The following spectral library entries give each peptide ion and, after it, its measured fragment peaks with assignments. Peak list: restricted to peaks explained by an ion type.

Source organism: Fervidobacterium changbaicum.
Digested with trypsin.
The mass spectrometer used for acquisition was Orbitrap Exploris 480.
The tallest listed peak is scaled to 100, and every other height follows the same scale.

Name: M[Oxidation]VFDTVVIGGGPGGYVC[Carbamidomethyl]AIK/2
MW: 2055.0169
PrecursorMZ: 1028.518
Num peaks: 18
120.081 18 imm. F
136.076 11 imm. Y
213.159 9 int VI
219.116 29 a2
247.111 26 b2
394.177 19 b3
491.266 22 y4
509.205 18 b4
590.339 13 y5
592.240 23 b5-H2O
610.256 11 b5
691.317 21 b6-H2O
709.320 12 b6
964.487 23 y9
1021.499 14 y10
1135.551 100 y12
1248.639 44 y13
1347.709 38 y14
How sure: firm, 99%

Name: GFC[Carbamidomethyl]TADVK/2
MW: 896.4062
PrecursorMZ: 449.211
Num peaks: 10
120.081 19 imm. F
129.102 20 y1-H2O
130.086 4 y1-NH3
133.043 6 imm. C(cam)
147.113 9 y1
177.102 17 a2
229.155 100 y2-NH3
246.182 4 y2
533.294 4 y5
693.324 5 y6
How sure: good, 95%

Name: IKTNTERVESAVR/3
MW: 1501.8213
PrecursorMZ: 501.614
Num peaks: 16
175.119 15 y1
242.186 5 b2
257.162 6 y2-NH3
258.145 11 int SAV
408.737 4 y7++
432.256 4 y4
463.920 12 y12+++
495.609 5 precursor-H2O+++
523.782 3 y9++
572.294 2 y10-NH3++
580.805 13 y10++
622.321 11 y11-H2O++
631.328 100 y11++
686.368 4 y12-H2O++
686.869 7 y12-H2O++ M+1
695.375 27 y12++
How sure: firm, 99%